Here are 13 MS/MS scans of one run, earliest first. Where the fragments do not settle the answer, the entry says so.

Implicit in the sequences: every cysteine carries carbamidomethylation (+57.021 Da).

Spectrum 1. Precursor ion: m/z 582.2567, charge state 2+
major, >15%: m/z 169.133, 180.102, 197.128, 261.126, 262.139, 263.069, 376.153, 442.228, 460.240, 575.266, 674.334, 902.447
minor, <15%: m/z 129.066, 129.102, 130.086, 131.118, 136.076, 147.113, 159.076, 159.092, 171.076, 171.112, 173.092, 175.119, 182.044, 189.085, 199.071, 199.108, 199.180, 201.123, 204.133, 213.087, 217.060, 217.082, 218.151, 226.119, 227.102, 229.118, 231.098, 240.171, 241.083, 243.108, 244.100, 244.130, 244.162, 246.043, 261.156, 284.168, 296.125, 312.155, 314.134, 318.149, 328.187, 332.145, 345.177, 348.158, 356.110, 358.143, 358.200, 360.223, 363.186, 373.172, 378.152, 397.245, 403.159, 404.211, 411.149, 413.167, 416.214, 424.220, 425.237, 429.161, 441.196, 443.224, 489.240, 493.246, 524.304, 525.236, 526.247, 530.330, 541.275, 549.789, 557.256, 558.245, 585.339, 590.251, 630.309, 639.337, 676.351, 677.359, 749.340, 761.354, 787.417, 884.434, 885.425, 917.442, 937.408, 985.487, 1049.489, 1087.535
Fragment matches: y1 +K = 147.113 | y2 +A = 218.151 | y4 +AD = 404.211 | y6 +PE = 630.309 | y7 +M = 761.354 | b2 +SE = 217.082 | b3 +W = 403.159 | y1-H2O = 129.102 | y1-NH3 = 130.086 | y2-NH3 = 201.123 | b2-H2O = 199.071 | a2 = 189.085 | Imm-W = 159.092
Leading candidate: SEWMPEADAK
Posterior probability: 90%
Precursor mass error: +2.0 ppm
Species: Cupriavidus metallidurans
Measured neutral mass: 1162.499 Da
Another precursor seems to contribute: LM[Oxidation]DIVDPTDK [z=2] - b2 = 261.126 | y2 = 262.139 | y3 = 363.186 | b3 = 376.153 | y4 = 460.240 | b4 = 489.240 | y5 = 575.266 | y6 = 674.334 | y7 = 787.417 | y8 = 902.447

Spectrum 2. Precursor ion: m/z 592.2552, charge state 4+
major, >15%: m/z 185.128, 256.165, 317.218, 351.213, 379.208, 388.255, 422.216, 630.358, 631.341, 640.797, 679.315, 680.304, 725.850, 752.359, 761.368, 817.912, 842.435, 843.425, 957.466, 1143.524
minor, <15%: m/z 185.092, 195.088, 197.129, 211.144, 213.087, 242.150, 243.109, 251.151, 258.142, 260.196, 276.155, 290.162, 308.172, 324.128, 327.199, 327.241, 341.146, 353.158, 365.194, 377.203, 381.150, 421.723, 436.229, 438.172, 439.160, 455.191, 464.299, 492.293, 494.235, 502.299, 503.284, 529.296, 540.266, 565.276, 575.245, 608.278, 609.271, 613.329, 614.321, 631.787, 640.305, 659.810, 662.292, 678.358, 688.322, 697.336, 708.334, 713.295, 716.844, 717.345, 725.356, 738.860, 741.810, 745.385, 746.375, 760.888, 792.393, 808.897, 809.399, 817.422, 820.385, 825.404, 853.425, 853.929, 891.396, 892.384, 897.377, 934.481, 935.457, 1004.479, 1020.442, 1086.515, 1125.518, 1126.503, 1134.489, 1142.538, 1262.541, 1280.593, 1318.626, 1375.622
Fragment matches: y2 +EK = 276.155 | y3 +T = 377.203 | y4 +Y = 540.266 | y10²⁺ = 609.271 | b4 = 381.150 | b9 = 897.377 | b11²⁺ +HD = 575.245 | b13²⁺ +FE = 713.295 | b14²⁺ +G = 741.810 | y2-H2O = 258.142 | a4 = 353.158
Leading candidate: AGDHCATAIHDFEGDQTYTEK
Posterior probability: 90%
Precursor mass error: -0.0 ppm
Species: Cupriavidus metallidurans
Measured neutral mass: 2364.992 Da
Another precursor seems to contribute: AAIAGLHGENPDQNAGIK [z=3] - b3 = 256.165 | y2 = 260.196 | y3 = 317.218 | y4 = 388.255 | y5 = 502.299 | y6 = 630.358 | y7 = 745.385 | y8 = 842.435 | y11 = 1142.538

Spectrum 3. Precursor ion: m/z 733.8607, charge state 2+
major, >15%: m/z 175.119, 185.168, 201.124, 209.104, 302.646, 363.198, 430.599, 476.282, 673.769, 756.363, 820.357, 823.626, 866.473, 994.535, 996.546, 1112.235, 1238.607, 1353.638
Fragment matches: y1 +R = 175.119 | y3 +TS = 363.198 | y4 +I = 476.282 | y8 = 866.473 | y9 +Q = 994.535 | y11 +DE = 1238.607 | y12 +D = 1353.638 | a2 = 201.124
Leading candidate: IDDEQGYAVITSR
Posterior probability: 99%
Precursor mass error: +1.3 ppm
Species: Cupriavidus metallidurans
Measured neutral mass: 1465.707 Da

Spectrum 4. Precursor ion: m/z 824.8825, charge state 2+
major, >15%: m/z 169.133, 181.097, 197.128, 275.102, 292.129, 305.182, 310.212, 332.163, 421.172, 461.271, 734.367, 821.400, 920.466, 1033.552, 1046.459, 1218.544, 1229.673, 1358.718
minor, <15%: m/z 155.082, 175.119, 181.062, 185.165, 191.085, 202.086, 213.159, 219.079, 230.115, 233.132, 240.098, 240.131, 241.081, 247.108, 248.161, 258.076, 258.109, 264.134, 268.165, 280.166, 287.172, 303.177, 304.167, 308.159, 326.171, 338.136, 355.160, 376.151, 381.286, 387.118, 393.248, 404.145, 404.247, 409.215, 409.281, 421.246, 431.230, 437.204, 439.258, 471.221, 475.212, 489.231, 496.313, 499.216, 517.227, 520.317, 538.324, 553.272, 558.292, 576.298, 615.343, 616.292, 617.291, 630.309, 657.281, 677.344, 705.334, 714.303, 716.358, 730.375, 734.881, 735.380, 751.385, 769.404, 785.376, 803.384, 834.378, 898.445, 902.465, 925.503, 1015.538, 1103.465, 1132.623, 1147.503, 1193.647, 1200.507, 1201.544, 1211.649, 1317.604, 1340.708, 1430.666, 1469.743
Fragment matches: y1 +R = 175.119 | y3 +GA = 303.177 | y6 +CLE = 705.334 | y7 +E = 834.378 | y8²⁺ +D = 475.212 | y9 +P = 1046.459 | y10 +T = 1147.503 | y11 +A = 1218.544 | y12 +V = 1317.604 | b2 +M[Oxidation]A = 219.079 | b3 +L = 332.163 | b4 +V = 431.230 | b2-CH4SO = 155.082 | b3-CH4SO = 268.165 | a2 = 191.085 | a3 = 304.167
Leading candidate: M[Oxidation]ALVATPDECLEGAR
Posterior probability: 90%
Precursor mass error: -5.6 ppm
Species: Cupriavidus metallidurans
Measured neutral mass: 1647.750 Da

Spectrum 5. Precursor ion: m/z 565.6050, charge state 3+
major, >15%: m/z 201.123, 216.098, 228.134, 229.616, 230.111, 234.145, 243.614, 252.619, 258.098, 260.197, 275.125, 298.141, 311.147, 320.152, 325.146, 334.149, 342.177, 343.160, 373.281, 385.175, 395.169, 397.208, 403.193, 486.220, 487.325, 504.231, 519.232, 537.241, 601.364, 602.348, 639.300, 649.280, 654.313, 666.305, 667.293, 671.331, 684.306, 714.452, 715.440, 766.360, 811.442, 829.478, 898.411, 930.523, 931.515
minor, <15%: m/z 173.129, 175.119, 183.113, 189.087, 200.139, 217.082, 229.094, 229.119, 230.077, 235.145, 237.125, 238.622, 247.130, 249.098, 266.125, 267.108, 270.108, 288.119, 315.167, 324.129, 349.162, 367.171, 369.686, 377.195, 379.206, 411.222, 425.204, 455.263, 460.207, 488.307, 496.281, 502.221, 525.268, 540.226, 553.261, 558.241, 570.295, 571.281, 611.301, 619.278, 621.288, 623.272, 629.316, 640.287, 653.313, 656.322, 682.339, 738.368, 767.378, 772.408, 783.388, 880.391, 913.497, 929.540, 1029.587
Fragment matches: y2 +SK = 234.145 | y3 +Y = 397.208 | y4 +V = 496.281 | y5 +D = 611.301 | y6 +A = 682.339 | y7 +T = 783.388 | y8 +D = 898.411 | b2 +EH = 267.108 | b3 +G = 324.129 | b5 +VN = 537.241 | b6 +F = 684.306 | y7-NH3 = 766.360 | b2-H2O = 249.098 | b5-H2O = 519.232 | b6-H2O = 666.305 | b6-NH3²⁺ = 334.149 | int(DTA-H2O) = 270.108 | int(DTA) = 288.119
Leading candidate: EHGVNFIDTADVYSK
Posterior probability: 99%
Precursor mass error: -0.9 ppm
Species: Cupriavidus metallidurans
Measured neutral mass: 1693.793 Da
Another precursor seems to contribute: HHQTYVTNLNNLIK [z=3] - y2 = 260.197 | b2 = 275.125 | y3 = 373.281 | y4 = 487.325 | b4 = 504.231 | y5 = 601.364 | b5 = 667.293 | y6 = 714.452 | y8 = 929.540

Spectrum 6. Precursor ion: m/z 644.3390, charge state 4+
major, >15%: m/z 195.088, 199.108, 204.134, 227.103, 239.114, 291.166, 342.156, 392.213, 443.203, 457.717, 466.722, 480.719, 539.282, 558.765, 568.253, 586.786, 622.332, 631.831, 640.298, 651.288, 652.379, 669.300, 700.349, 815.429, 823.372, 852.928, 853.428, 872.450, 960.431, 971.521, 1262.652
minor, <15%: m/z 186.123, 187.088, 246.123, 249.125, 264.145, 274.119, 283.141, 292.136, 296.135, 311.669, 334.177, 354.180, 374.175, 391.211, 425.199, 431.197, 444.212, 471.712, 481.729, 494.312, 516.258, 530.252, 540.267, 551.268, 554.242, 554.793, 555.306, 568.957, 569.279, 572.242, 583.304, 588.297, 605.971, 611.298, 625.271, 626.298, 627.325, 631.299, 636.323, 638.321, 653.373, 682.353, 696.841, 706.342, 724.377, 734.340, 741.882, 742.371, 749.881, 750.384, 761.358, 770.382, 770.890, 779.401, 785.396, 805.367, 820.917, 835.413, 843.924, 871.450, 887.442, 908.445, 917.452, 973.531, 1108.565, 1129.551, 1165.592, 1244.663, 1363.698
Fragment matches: y6 = 622.332 | y6²⁺ = 311.669 | b10²⁺ = 551.268 | b11²⁺ +A = 586.786 | b12²⁺ +V = 636.323 | b13²⁺ +Q = 700.349 | b14²⁺ +V = 749.881 | b15²⁺ +A = 785.396 | b16²⁺ +A = 820.917 | b14²⁺ 13C = 750.384
Leading candidate: LAHIHCSPANAVQVAAVAAAPGQALH
Posterior probability: 90%
Precursor mass error: -0.6 ppm
Species: Cupriavidus metallidurans
Measured neutral mass: 2573.327 Da

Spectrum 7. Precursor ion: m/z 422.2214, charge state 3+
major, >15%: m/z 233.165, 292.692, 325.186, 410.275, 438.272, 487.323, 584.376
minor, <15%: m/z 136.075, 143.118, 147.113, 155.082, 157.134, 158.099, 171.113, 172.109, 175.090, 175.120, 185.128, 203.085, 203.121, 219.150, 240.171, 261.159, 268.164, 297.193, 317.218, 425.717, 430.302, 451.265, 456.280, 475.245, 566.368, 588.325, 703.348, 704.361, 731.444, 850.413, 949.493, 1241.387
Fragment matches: y1 +R = 175.120 | y3 +YL = 451.265 | y4 +H = 588.325 | y5 +D = 703.348 | y6 +F = 850.413 | y6²⁺ = 425.717 | y7 +V = 949.493 | y7²⁺ = 475.245 | b2 +IA = 185.128 | a2 = 157.134 | Imm-Y = 136.075
Leading candidate: IAMVFDHYLR
Posterior probability: 90%
Precursor mass error: -0.8 ppm
Species: Cupriavidus metallidurans
Measured neutral mass: 1263.642 Da
Another precursor seems to contribute: IFPGLGLK [z=2] - y1 = 147.113 | b2 = 261.159 | y3 = 317.218 | y4 = 430.302 | y5 = 487.323 | y6 = 584.376 | y7 = 731.444

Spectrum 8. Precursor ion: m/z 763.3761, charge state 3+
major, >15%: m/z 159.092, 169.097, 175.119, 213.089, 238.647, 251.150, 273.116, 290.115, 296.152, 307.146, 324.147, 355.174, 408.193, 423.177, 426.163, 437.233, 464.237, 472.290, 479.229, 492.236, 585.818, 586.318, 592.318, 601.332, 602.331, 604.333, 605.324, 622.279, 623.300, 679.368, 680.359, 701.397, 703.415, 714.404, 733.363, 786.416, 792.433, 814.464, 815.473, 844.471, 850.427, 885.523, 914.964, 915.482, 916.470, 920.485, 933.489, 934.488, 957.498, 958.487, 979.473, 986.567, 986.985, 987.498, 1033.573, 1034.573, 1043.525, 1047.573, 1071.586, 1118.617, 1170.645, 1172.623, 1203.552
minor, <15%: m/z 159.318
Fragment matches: y1 +R = 175.119 | y11 = 1203.552 | y14²⁺ +VIR = 786.416 | y15²⁺ +Q = 850.427 | y16²⁺ +E = 914.964 | y17²⁺ +S = 958.487 | y18²⁺ +G = 986.985 | y19²⁺ +L = 1043.525 | Imm-W = 159.092
Leading candidate: DSLGSEQVIRPGDVNWMTAGR
Posterior probability: 90%
Precursor mass error: +2.2 ppm
Species: Cupriavidus metallidurans
Measured neutral mass: 2287.106 Da

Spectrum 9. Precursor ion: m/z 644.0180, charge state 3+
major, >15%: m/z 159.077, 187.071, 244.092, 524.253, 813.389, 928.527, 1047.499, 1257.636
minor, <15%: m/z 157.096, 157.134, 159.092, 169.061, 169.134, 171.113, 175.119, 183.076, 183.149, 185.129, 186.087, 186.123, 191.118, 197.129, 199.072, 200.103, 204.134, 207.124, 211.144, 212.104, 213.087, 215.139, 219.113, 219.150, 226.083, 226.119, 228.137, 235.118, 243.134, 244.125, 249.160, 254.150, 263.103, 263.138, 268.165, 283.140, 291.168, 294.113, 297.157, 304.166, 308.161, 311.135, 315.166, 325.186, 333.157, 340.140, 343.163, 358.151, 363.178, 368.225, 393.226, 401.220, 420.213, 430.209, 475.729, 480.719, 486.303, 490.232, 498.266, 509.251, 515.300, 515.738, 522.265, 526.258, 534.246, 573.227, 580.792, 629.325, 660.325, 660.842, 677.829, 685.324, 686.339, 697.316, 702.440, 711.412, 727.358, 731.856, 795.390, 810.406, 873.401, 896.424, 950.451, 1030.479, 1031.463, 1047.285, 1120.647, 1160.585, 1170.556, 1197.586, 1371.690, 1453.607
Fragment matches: y2 +GK = 204.134 | y3 +S = 291.168 | y4 +E = 420.213 | y5 +N = 534.246 | y6 +Y = 697.316 | y7 +I = 810.406 | b2 +AQ = 200.103 | b10 = 1120.647 | y2-H2O = 186.123 | b2-NH3 = 183.076 | b3-H2O = 311.135
Leading candidate: AQELRPLLAQIYNESGK
Posterior probability: 90%
Precursor mass error: +0.1 ppm
Species: Cupriavidus metallidurans
Measured neutral mass: 1929.032 Da
Another precursor seems to contribute: DAGVFANPLPHQYEFAR [z=3] - y1 = 175.119 | b2 = 187.071 | b3 = 244.092 | b4 = 343.163 | y3 = 393.226 | b5 = 490.232 | y4 = 522.265 | y6 = 813.389 | y7 = 950.451 | y8 = 1047.499 | y9 = 1160.585 | y10 = 1257.636 | y11 = 1371.690

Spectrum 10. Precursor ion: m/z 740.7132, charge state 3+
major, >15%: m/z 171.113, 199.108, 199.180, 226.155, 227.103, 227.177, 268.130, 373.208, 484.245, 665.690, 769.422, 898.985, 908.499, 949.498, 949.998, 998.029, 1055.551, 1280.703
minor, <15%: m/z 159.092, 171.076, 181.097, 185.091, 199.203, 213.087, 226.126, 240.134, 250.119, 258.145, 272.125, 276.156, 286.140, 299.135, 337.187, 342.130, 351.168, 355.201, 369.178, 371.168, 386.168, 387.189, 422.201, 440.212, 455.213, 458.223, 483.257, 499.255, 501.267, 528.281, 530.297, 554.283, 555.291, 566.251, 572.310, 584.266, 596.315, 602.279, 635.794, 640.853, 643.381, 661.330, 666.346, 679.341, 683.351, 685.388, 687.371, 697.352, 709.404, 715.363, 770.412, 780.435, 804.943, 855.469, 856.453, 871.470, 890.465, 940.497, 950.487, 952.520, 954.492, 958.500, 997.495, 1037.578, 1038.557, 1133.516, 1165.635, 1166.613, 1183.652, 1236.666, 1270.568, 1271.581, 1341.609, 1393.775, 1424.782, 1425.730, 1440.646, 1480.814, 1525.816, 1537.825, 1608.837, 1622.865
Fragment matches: y6 = 530.297 | y7 +L = 643.381 | y11 = 1133.516 | y12 +H = 1270.568 | y12²⁺ = 635.794 | y13 +A = 1341.609 | y19²⁺ = 997.495 | b2 +IL = 227.177 | b7 = 780.435 | b12²⁺ = 666.346 | a2 = 199.180 | y12 13C = 1271.581
Leading candidate: ILPDEIVVAHDEMDLPAGSAK
Posterior probability: 90%
Precursor mass error: +1.5 ppm
Species: Cupriavidus metallidurans
Measured neutral mass: 2219.118 Da
Another precursor seems to contribute: LLPTSTAGSLPKPSWLAQPEK [z=3] - y2 = 276.156 | y3 = 373.208 | y4 = 501.267 | y6 = 685.388 | y7 = 871.470 | y8 = 958.500 | y9 = 1055.551 | y10 = 1183.652 | y11 = 1280.703 | y13 = 1480.814

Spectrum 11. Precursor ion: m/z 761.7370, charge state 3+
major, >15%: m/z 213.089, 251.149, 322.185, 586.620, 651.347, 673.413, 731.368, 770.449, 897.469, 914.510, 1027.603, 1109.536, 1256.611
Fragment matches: y8 = 770.449 | y10 +GS = 914.510 | y11 +I = 1027.603 | b2 +LH = 251.149 | b11 = 1109.536 | b12 +F = 1256.611 | y10-NH3 = 897.469
Leading candidate: LHVGMIASGDQFIGSPAAVSGLR
Posterior probability: 60%
Measured neutral mass: 2282.189 Da

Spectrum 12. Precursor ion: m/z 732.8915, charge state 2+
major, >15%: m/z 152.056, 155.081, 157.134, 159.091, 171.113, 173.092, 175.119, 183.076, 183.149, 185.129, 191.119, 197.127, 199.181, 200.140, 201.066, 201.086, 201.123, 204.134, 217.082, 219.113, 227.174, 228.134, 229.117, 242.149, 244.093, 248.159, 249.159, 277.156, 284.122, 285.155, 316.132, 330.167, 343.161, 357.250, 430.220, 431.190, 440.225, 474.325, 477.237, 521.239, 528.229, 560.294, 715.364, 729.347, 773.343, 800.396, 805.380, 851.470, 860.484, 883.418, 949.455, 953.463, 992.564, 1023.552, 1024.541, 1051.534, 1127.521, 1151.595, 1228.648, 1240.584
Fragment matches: y2 +TK = 248.159 | y4 +LL = 474.325 | y7 +AWE = 860.484 | y8 +Y = 1023.552 | y9 +Q = 1151.595 | b2 +EA = 201.086 | b2-H2O = 183.076 | a2 = 173.092 | Imm-W = 159.091
Leading candidate: EAIQYAWELLTK
Posterior probability: 99%
Precursor mass error: +1.6 ppm
Species: Cupriavidus metallidurans
Measured neutral mass: 1463.768 Da

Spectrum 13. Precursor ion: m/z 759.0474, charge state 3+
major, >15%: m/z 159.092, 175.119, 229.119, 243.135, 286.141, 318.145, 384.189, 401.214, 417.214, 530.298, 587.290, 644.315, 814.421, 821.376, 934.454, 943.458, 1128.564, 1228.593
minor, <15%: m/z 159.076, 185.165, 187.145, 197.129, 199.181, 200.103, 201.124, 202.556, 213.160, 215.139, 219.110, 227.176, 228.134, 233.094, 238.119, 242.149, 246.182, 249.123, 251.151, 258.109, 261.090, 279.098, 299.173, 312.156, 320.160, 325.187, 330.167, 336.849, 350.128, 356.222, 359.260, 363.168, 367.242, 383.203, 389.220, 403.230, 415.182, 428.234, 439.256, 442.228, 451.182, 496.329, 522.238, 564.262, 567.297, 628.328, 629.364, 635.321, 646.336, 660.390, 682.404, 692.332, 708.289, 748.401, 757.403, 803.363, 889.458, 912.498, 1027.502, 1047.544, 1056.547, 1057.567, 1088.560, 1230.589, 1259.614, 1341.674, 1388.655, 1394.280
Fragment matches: y1 +R = 175.119 | y3 +PE = 401.214 | y4 +W = 587.290 | y5 +G = 644.315 | y6 +L = 757.403 | y7 +G = 814.421 | y8 +E = 943.458 | y9 +L = 1056.547 | y11 +GD = 1228.593 | y12 +L = 1341.674 | b2 +IT = 215.139 | b3 +D = 330.167 | b5 +YA = 564.262 | b6 +Q = 692.332 | b7 +E = 821.376 | b8 +L = 934.454 | b9 +L = 1047.544 | y3-H2O = 383.203 | y3-NH3 = 384.189 | b2-H2O = 197.129 | b3-H2O = 312.156 | b7-H2O = 803.363 | a2 = 187.145 | int(LL-CO) = 199.181 | int(AQ) = 200.103 | int(DL-CO) = 201.124 | int(LL) = 227.176 | int(GLG) = 228.134 | int(DL) = 229.119 | int(EL) = 243.135 | int(QE) = 258.109 | int(DY) = 279.098 | int(LGD) = 286.141 | int(YAQ) = 363.168 | int(GDLE) = 415.182 | int(AQEL) = 442.228 | int(TDYA) = 451.182 | Imm-W = 159.092
Leading candidate: ITDYAQELLGDLEGLGWPER
Posterior probability: 99%
Precursor mass error: +1.6 ppm
Species: Cupriavidus metallidurans
Measured neutral mass: 2274.120 Da

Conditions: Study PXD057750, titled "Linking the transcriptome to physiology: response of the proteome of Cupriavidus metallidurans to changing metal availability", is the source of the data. The sample analysed here came from Cupriavidus metallidurans CH34. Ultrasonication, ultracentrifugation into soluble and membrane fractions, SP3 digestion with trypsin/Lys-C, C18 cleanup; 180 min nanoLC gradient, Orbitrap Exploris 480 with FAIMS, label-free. Sample details: medium: Tris-buffered mineral salt medium with sodium gluconate. Digest: trypsin. Spectra from Orbitrap Exploris 480, fragmentation method HCD.